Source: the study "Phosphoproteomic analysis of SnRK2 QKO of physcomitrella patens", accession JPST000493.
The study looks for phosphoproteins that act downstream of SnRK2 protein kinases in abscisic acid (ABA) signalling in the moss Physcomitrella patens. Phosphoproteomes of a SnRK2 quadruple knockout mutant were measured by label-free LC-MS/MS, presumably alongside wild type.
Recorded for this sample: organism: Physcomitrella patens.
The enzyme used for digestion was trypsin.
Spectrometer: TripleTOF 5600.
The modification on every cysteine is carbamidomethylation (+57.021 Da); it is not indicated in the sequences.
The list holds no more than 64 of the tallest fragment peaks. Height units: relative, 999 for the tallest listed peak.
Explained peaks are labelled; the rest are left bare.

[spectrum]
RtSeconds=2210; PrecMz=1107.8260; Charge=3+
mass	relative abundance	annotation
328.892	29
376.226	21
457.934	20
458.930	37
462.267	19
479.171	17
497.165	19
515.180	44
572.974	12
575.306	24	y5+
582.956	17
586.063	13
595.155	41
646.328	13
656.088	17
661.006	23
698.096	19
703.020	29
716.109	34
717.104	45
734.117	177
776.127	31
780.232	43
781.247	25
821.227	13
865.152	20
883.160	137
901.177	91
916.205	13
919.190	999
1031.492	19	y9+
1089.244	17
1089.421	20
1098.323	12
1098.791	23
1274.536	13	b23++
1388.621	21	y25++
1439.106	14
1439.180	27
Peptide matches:
1. EDTVTADDVSGAKEEQVEEEEQEQAGEIEK (60%)
2. none of these (40%)
Measured neutral mass: 3320.456 Da